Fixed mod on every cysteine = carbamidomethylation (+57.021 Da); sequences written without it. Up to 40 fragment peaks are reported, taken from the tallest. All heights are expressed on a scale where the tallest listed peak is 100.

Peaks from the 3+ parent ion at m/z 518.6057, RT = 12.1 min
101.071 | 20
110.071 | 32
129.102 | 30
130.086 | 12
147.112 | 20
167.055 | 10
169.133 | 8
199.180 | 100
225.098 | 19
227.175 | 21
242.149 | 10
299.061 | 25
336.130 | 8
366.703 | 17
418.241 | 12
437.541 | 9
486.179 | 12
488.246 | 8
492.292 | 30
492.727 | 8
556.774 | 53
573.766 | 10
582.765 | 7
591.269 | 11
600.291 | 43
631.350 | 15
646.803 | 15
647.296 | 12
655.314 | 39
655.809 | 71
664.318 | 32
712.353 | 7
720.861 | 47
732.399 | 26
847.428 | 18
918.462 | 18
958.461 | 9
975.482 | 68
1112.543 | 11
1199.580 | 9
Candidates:
  LLQSHGADTNVRDK: 0.99
Calculated mass: 1552.7958 Da | Mass error: -0.3 ppm | Share of listed intensity explained: 82% | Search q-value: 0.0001
Fragment ions: 199.180 -> a2; 655.809 -> y12-NH3++; 975.482 -> y9; 556.774 -> y10++; 720.861 -> y13++; 600.291 -> y11++; 655.314 -> y12-H2O++; 110.071 -> Imm-H; 664.318 -> y12++; 129.102 -> y1-H2O; 732.399 -> y6; 227.175 -> b2; 101.071 -> Imm-Q; 147.112 -> y1; 225.098 -> internal SH; 918.462 -> y8; 847.428 -> y7; 366.703 -> y6++; 631.350 -> y5; 418.241 -> y3; 130.086 -> y1-NH3; 1112.543 -> y10; 242.149 -> internal LQ; 958.461 -> y9-NH3; 1199.580 -> y11; 488.246 -> y9++; 712.353 -> y13-NH3++

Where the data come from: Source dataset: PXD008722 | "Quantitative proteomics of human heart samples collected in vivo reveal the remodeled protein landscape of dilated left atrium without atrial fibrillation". The biological material was derived from Homo sapiens. Sample details: material: right atrium biopsy; clinical group: mitral valve regurgitation; fraction: 4. Digested with trypsin. For these measurements the instrument was Q Exactive and fragmentation was done by HCD.